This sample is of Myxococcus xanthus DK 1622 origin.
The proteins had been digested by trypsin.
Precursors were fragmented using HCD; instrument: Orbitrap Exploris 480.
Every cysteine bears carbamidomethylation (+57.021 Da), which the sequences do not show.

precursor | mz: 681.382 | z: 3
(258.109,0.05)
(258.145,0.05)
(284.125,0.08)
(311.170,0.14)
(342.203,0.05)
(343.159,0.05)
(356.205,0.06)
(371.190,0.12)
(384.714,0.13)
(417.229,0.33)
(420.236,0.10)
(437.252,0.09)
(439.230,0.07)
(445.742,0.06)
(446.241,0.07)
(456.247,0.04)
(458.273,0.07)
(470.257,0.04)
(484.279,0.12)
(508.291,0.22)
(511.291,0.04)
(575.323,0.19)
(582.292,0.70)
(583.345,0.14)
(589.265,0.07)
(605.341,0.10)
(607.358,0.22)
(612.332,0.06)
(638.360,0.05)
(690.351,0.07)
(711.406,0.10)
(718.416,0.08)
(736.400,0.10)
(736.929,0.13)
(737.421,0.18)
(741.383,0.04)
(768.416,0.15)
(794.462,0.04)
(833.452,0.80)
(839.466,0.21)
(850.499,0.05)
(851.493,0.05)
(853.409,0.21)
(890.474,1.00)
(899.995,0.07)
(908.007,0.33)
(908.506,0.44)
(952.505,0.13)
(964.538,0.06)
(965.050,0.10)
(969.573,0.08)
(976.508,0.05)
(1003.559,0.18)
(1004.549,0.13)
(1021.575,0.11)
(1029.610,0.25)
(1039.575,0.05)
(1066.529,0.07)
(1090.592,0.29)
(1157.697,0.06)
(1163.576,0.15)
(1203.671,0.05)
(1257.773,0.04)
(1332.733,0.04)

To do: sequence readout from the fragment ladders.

In neutral form, the 3+ precursor at m/z 681.382 has a mass of 2041.124 Da.

y-ion series, C-terminus onward, starting at 19.018 (water plus a proton):
y 437.252: +418.234 = an unresolved gap
y 508.291: +71.039 = A
y 607.358: +99.067 = V
y 736.400: +129.042 = E
y 833.452: +97.052 = P
y 890.474: +57.022 = G
y 1003.559: +113.085 = L/I
y 1090.592: +87.033 = S
y 1203.671: +113.079 = L/I
Taking the last y ion from MH+ leaves 838.46 = an unresolved gap

In the b series, reading runs from the N-terminus and begins at a proton (1.007):
b 371.190: +370.183 = an unresolved gap
b 484.279: +113.089 = L/I
b 583.345: +99.066 = V
b 711.406: +128.061 = Q
b 768.416: +57.010 = G
b 839.466: +71.050 = A
b 1039.575: +200.109 = a gap, perhaps L/I + S, or T + V

Sequence with mass gaps: {370.183}LVQGALSLGPEVA{418.234}. Mass does not tell L from I, so L stands for either.

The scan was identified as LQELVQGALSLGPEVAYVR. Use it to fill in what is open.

Gap 370.183 -> LQE (370.185)
Gap 418.234 -> YVR (418.233)
Whole peptide: calculated 2041.121 Da, measured 2041.124.

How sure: confident
Fragment assignments:
890.474	y_8+
833.452	y_7+
417.229	y_7++
1090.592	y_10+
607.358	y_5+
508.291	y_4+
839.466	b_8+
1003.559	y_9+
768.416	b_7+
583.345	b_5+
484.279	b_4+
371.190	b_3+
1021.575	b_10-H2O+
736.400	y_6+
711.406	b_6+
437.252	y_3+
284.125	internal GPE
446.241	y_8++ isotope
445.742	y_8++
258.109	internal QE
1039.575	b_10+
258.145	internal SLG
342.203	internal ELV
1203.671	y_11+